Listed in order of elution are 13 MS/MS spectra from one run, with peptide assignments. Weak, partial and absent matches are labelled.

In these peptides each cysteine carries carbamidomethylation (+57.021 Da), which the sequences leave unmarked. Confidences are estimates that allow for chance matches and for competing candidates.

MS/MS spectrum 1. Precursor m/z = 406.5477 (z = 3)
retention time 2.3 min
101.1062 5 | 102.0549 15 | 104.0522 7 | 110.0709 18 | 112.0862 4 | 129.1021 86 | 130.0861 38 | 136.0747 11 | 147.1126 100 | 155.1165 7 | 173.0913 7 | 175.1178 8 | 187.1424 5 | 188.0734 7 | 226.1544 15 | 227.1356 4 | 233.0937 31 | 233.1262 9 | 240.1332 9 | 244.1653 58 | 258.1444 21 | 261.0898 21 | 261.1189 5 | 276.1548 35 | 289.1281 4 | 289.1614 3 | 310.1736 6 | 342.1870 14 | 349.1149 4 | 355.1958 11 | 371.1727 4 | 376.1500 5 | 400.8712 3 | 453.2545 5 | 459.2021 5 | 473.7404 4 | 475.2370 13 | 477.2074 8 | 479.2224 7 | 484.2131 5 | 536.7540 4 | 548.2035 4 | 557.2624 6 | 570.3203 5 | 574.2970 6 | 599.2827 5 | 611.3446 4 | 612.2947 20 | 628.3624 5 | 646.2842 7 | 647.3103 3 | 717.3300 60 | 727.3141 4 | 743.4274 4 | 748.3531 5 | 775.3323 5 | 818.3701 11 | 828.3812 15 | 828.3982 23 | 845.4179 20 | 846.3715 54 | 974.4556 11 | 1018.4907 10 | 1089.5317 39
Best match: KANRPYDEPK, probability 0.90
Bonds covered: 6 of 9
Order not shown by the fragments: N3-R4, P5-D7
Peaks accounted for:
147.1126 y1
129.1021 y1-H2O
244.1653 y2
1089.5317 y9
130.0861 y1-NH3
828.3982 b7-NH3
845.4179 b7
102.0549 imm E
226.1544 y2-H2O
342.1870 int. ANR
974.4556 b8
355.1958 y3-H2O
136.0747 imm Y
1018.4907 y8
479.2224 b8-NH3 2+
748.3531 y6
376.1500 int. PYD
453.2545 b4-NH3
101.1062 a1
536.7540 y9-NH3 2+
112.0862 imm R-NH3
227.1356 y2-NH3
400.8712 prec-NH3 3+

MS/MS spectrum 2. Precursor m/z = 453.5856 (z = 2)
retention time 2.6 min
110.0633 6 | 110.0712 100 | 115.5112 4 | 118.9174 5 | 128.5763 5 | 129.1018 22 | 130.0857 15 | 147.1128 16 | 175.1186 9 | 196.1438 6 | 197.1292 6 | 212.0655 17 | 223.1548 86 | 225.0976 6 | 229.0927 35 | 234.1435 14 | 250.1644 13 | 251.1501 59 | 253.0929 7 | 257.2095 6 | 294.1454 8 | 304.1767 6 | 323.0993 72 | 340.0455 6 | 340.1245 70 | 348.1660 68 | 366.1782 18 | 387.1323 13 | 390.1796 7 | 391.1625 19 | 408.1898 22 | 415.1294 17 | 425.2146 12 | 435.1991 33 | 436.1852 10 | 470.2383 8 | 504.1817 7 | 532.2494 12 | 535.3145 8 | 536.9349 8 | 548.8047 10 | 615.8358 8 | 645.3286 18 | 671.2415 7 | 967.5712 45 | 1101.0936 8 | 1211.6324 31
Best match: none found

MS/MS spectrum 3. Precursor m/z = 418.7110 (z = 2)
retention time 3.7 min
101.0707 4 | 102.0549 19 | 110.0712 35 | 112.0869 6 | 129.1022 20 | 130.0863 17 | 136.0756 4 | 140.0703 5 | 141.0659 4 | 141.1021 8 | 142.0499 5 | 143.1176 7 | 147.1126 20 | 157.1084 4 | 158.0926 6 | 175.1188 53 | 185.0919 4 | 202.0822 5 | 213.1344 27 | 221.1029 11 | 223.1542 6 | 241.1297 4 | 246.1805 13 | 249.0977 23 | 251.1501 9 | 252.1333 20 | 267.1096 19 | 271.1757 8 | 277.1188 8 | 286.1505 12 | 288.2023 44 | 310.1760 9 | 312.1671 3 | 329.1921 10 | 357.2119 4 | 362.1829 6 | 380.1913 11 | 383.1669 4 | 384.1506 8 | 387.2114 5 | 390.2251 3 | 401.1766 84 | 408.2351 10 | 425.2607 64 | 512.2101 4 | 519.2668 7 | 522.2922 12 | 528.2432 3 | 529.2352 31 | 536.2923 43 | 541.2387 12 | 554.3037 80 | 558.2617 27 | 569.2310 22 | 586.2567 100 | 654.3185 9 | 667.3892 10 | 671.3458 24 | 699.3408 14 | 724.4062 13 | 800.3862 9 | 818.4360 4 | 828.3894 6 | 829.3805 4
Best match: no peptide assigned

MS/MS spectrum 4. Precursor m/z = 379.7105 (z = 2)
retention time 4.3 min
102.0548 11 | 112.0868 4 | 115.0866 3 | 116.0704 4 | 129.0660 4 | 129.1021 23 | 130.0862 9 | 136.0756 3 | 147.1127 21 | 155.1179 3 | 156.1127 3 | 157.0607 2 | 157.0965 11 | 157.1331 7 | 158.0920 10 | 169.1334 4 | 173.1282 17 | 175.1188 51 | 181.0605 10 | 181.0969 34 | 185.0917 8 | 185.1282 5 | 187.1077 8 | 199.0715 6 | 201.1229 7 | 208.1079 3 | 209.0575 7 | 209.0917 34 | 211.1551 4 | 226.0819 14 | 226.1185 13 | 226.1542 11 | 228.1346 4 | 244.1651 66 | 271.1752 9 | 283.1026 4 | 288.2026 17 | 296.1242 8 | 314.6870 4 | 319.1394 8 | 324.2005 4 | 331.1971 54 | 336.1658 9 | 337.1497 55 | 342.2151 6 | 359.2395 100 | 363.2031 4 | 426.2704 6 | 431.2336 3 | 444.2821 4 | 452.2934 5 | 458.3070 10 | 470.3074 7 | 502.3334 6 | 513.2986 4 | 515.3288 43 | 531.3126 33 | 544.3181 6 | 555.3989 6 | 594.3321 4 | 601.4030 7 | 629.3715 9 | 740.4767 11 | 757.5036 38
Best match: ENGVALR, probability 0.99
Bonds covered: 6 of 6
Order not shown by the fragments: none
Peaks accounted for:
359.2395 y3
175.1188 y1
515.3288 y5
288.2026 y2
226.0819 b2-H2O
102.0548 a1
458.3070 y4
158.0920 y1-NH3
629.3715 y6
271.1752 y2-NH3
342.2151 y3-NH3
283.1026 b3-H2O
228.1346 int. GVA
112.0868 imm R-NH3

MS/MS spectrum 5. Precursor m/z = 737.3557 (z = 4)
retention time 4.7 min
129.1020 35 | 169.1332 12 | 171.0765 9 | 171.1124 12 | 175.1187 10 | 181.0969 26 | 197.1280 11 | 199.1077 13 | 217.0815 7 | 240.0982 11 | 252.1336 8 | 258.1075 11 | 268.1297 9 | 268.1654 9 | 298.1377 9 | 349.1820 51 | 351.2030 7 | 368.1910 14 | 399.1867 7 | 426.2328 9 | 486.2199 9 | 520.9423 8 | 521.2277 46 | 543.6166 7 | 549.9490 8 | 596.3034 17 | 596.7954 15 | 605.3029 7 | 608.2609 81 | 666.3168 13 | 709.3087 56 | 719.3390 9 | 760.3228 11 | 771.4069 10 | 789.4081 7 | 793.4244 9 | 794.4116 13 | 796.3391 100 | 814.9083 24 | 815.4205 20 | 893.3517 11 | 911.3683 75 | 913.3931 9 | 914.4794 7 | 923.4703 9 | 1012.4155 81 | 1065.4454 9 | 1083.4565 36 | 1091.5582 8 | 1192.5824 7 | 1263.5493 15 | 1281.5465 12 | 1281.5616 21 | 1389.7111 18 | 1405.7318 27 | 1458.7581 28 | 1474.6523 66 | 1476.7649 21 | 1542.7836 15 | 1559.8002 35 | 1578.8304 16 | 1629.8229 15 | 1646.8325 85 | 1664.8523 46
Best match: no peptide assigned

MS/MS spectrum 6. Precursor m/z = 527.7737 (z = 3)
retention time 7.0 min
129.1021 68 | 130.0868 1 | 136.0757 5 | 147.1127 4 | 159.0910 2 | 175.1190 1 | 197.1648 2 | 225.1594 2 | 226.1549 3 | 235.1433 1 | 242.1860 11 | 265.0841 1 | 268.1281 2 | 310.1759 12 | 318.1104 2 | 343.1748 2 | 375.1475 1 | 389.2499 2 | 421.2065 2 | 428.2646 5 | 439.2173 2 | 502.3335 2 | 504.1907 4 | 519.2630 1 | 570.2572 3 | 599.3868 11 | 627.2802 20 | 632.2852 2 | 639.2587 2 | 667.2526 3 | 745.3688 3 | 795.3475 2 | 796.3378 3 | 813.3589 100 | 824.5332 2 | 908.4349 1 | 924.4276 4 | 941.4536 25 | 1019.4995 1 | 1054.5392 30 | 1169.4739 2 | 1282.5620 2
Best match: unassigned
Seems to contain ions of: LKWGMEYK (2+), giving y1 147.1127, b2 242.1860, y2 310.1759, b3 428.2646, y3 439.2173, y4 570.2572, y5 627.2802, b6 745.3688, y6 813.3589, b7 908.4349, y7 941.4536

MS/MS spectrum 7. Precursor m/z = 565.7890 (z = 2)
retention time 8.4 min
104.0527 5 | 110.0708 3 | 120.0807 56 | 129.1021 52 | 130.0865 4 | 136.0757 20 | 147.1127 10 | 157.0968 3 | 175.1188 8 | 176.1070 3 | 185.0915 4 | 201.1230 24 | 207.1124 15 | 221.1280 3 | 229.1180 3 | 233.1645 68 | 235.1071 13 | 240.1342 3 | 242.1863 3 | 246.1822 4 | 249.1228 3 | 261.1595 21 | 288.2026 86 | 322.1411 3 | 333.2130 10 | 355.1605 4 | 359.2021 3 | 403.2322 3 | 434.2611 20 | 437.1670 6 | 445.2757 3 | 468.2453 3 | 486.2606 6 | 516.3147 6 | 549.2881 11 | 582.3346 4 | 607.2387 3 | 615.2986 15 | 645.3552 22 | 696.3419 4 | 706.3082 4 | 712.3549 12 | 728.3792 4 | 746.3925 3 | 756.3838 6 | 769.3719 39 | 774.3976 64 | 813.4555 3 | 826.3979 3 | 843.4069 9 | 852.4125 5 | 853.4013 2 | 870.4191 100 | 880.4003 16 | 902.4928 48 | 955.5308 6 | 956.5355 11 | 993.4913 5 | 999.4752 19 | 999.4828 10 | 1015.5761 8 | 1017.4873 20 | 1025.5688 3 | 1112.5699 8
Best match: unassigned
Seems to contain ions of: DLKEEIDIR (2+), giving y1 175.1188, b2 229.1180, y2 288.2026, y3 403.2322, y4 516.3147, b5 615.2986, y5 645.3552, b6 728.3792, y6 774.3976, b7 843.4069, y7 902.4928, y8 1015.5761

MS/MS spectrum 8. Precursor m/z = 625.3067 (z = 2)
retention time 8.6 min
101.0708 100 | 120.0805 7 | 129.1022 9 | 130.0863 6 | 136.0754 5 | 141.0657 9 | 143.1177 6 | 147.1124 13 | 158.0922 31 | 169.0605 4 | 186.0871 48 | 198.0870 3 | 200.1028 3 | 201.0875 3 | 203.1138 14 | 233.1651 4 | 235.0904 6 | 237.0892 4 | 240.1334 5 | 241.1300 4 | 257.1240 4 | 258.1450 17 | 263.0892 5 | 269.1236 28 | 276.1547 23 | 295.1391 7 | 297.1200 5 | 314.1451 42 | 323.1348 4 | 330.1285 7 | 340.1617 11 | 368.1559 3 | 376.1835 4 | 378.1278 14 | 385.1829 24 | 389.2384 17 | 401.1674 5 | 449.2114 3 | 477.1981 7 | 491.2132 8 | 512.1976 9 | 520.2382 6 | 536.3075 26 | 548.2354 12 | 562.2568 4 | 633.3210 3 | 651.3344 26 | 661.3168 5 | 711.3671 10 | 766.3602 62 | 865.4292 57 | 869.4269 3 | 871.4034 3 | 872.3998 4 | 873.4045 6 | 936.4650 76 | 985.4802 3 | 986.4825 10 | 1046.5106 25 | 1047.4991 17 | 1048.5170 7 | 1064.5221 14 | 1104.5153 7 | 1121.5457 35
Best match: no peptide assigned

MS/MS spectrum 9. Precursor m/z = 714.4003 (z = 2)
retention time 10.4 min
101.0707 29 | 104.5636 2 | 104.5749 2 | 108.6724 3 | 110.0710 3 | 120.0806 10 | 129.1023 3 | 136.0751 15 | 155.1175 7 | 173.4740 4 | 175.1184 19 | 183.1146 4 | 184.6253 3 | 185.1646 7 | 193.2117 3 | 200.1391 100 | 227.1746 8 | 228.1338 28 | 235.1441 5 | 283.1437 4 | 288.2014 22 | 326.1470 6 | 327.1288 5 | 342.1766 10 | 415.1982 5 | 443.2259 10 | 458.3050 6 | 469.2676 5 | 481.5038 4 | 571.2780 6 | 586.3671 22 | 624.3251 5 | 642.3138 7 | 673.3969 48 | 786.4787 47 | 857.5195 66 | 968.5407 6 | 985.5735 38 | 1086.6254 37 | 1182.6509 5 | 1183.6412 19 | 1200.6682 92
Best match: unknown

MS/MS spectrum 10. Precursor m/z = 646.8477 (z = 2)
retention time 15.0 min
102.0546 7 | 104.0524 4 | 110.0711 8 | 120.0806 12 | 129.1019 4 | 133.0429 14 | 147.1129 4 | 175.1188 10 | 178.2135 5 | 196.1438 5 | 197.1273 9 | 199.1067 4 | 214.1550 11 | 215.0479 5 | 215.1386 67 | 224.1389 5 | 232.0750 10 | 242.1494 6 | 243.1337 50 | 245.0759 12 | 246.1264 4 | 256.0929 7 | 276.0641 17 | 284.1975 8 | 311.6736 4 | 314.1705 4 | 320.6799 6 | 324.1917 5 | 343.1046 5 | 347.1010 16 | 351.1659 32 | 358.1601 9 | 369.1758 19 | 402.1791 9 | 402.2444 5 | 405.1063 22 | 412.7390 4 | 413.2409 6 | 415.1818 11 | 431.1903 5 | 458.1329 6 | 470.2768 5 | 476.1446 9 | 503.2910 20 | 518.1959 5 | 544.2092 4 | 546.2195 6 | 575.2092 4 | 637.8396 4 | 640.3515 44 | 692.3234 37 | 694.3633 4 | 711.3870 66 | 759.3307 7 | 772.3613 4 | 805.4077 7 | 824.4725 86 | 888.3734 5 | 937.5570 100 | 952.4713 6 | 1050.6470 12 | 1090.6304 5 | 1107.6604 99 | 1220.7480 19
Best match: no peptide assigned

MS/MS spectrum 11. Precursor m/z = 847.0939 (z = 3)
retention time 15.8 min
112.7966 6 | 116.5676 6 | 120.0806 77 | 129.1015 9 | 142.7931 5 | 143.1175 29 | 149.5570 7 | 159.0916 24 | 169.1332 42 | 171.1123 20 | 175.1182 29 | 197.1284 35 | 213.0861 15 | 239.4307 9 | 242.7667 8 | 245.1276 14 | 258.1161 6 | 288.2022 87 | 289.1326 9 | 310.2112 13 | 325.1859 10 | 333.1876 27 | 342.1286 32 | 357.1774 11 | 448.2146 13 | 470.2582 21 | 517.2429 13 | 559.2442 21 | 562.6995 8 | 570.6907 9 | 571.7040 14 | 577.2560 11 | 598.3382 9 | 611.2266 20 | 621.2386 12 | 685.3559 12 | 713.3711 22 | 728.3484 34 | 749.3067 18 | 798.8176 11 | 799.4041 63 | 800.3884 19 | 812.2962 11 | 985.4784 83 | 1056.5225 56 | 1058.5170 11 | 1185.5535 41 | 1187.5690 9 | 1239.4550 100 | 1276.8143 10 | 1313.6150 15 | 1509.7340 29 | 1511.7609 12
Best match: unassigned

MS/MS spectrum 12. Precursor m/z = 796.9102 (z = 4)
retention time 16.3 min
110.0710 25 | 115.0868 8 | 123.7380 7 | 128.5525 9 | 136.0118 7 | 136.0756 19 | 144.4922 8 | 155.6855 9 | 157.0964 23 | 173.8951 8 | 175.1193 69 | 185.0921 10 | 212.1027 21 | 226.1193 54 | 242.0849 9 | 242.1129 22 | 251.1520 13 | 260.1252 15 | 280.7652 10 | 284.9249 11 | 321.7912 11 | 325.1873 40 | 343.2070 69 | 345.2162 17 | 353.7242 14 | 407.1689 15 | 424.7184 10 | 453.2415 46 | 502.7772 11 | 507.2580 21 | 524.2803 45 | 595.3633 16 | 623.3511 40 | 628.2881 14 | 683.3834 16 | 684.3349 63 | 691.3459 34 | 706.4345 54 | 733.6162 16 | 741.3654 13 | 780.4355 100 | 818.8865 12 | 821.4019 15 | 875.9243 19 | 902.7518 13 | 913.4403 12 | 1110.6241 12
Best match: unassigned

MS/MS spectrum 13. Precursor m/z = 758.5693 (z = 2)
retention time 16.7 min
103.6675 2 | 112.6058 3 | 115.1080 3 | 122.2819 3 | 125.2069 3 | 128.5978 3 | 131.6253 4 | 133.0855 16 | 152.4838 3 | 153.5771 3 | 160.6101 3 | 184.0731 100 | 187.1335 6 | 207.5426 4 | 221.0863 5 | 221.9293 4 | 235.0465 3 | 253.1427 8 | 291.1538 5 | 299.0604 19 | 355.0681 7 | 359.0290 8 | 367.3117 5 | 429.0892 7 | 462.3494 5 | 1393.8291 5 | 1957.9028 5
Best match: not identified

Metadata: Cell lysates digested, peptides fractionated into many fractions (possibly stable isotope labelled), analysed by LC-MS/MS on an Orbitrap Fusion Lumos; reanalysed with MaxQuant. Sample details: material: cells. Digested with trypsin. Instrument used: Orbitrap Fusion Lumos.